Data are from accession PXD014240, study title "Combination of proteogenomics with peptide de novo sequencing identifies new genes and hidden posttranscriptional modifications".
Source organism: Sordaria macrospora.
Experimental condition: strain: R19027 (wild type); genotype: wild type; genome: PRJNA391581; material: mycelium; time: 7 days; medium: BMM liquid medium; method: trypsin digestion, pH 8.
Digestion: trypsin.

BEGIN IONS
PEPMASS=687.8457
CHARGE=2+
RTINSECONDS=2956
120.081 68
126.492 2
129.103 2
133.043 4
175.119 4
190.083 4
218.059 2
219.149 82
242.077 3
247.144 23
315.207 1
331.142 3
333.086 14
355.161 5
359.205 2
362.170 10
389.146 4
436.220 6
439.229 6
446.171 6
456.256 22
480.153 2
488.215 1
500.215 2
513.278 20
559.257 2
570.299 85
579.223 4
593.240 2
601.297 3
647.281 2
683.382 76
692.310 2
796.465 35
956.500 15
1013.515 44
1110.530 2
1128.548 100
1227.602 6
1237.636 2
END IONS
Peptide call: FVDGC(+57.02)ILGGPPSR, 99%
Monoisotopic mass: 1373.6762 Da; Mass error: +0.5 ppm; Backbone bonds with an ion: 11 of 12; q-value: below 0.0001; Protein match: 6-phosphogluconate dehydrogenase C-terminal domain-like protein (SMACR_00365, A0A8S8ZJG6); Taxon: Sordaria macrospora
Peak assignments:
| m/z | ion |
|---|---|
| 1128.548 | y11 |
| 570.299 | y6 |
| 219.149 | a2 |
| 683.382 | y7 |
| 120.081 | imm. F |
| 1013.515 | y10 |
| 796.465 | y8 |
| 247.144 | b2 |
| 456.256 | y4 |
| 513.278 | y5 |
| 956.500 | y9 |
| 333.086 | int DGC(+57.02) |
| 362.170 | b3 |
| 439.229 | y4-NH3 |
| 446.171 | int DGC(+57.02)I |
| 1227.602 | y12 |
| 579.223 | b5 |
| 175.119 | y1 |
| 133.043 | imm. C(cam) |
| 331.142 | int GC(+57.02)I |
| 218.059 | int GC(+57.02) |
| 359.205 | y3 |
| 692.310 | b6 |
| 1110.530 | y11-H2O |